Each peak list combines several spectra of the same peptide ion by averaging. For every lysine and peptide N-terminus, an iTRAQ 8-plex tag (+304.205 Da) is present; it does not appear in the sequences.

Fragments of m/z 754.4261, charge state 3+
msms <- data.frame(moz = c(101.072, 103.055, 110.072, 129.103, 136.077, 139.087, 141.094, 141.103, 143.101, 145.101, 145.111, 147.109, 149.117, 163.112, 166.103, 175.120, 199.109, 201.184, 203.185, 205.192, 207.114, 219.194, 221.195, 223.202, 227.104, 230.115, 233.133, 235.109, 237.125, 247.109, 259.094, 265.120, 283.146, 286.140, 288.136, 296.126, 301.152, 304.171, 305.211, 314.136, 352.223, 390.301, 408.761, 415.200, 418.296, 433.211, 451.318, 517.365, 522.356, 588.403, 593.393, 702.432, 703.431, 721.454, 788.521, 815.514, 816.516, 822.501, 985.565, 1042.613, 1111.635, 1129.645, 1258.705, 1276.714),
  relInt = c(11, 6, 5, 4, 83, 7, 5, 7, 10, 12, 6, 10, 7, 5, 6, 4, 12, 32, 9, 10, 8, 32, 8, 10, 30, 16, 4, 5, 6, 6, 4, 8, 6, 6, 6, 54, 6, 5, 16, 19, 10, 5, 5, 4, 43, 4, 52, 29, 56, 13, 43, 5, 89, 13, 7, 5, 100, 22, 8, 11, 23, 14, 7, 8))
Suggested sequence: LVADLPESFYTQAAK [99%]
Mods: only the fixed ones | Calculated monoisotopic mass: 2260.2565 Da | Share of listed intensity explained: 77% | From protein: Probable acrylyl-CoA reductase AcuI (acuI, P26646)
Matched peaks: y1 (451.318) | y2 (522.356) | y3 (593.393) | y4 (721.454) | y5 (822.501) | y6 (985.565) | b1 (418.296) | b2 (517.365) | b3 (588.403) | b4 (703.431) | b5 (816.516) | b7 (1042.613) | b8 (1129.645) | b9 (1276.714) | b8-H2O (1111.635) | b9-H2O (1258.705) | a1 (390.301) | a5 (788.521) | int. PE-CO (199.109) | int. SF-CO (207.114) | int. PE (227.104) | int. TQ (230.115) | int. SF (235.109) | int. YT-CO (237.125) | int. YT-H2O (247.109) | int. YT (265.120) | int. TQA-H2O (283.146) | int. VAD (286.140) | int. PES-H2O (296.126) | int. TQA (301.152) | int. PES (314.136) | imm Q (101.072) | imm Y (136.077) | intact tag (305.211)

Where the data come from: The material is from Escherichia coli. The method of fragmentation was HCD.